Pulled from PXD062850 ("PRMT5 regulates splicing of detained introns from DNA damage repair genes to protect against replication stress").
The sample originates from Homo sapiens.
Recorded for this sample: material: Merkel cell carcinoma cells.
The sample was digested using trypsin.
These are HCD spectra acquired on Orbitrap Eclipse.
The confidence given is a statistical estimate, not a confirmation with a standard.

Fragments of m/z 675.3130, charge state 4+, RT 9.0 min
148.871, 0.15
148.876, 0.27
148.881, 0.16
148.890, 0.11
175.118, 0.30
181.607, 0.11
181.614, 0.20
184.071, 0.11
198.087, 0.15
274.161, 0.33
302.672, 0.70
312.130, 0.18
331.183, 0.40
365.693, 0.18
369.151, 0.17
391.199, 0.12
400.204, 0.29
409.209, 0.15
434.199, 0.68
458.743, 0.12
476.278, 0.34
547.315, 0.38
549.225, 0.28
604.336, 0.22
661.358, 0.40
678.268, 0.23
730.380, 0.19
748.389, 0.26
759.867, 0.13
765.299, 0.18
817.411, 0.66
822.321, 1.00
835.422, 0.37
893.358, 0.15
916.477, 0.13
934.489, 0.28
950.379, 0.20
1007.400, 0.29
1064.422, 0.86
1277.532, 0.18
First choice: [+304.2071]-GGGAGGSSVGTGGGGTGGVGGGAGSEDSGDR
Posterior probability: 0.99
PTMs: a TMTpro tag on the N-terminus | Chemical formula: C97[13C]7H169N35[15N]2O47 | Monoisotopic mass: 2697.2147 Da | Precursor neutral mass: 2697.223 Da | Stretches of unproven order: G1-G3, G10-T16, G17-V19, S28-D30
Peak assignments: 822.321 = y8 | 1064.422 = y12 | 434.199 = y4 | 817.411 = b8-H2O | 661.358 = b6 | 547.315 = b4 | 835.422 = b8 | 476.278 = b3 | 175.118 = y1 | 1007.400 = y11 | 549.225 = y5 | 934.489 = b9 | 748.389 = b7 | 678.268 = y6 | 604.336 = b5 | 950.379 = y10 | 730.380 = b7-H2O | 1277.532 = y15 | 765.299 = y7 | 893.358 = y9 | 916.477 = b9-H2O